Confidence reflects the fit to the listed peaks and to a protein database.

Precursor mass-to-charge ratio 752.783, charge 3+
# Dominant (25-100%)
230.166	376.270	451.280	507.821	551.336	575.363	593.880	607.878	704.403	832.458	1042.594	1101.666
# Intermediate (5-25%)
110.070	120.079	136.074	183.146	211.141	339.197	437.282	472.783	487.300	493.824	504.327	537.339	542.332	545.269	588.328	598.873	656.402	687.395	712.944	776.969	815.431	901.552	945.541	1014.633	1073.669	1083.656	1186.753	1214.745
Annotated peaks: y_1 +K(+229.16) = 376.270; y_2 +Q = 504.327; y_3 +A = 575.363; y_4 +E = 704.403; y_5 +Q = 832.458; y_6 +L = 945.541; y_7 +P = 1042.594; b_3 +(+229.16)-WK(+229.16)Q = 901.552; b_3 2+ = 451.280; b_4 +L = 1014.633; b_4 2+ = 507.821; b_5 +S = 1101.666; b_5 2+ = 551.336; b_6 +L = 1214.745; b_6 2+ = 607.878; b_7 2+ +P = 656.402; b_8 2+ +L = 712.944; b_9 2+ +Q = 776.969; y_2-NH3 = 487.300; y_5-NH3 = 815.431; b_5-H2O = 1083.656; b_5-H2O 2+ = 542.332; b_6-H2O 2+ = 598.873; a_5 = 1073.669; a_6 = 1186.753; int LP-CO = 183.146; int LP = 211.141; int PLQ = 339.197; tag ion = 230.166
Assignment: (+229.16)-WK(+229.16)QLSLPLQEAQK(+229.16)
Probability correct: 99%
Could also be: none found
Share of listed intensity explained: 83%
Observed mass: 2255.327 Da

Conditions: Species of origin: Mus musculus. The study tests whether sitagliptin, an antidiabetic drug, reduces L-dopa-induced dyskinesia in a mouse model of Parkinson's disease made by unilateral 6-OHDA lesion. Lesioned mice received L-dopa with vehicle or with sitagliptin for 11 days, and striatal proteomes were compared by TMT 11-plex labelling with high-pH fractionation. Recorded for this sample: run type: fraction series; material: striatum; mixed conditions: vehicle + L-dopa and sitagliptin + L-dopa; fraction: fraction 07. The proteins were cleaved with trypsin. For these measurements the instrument was Orbitrap Exploris 240 and fragmentation was done by HCD.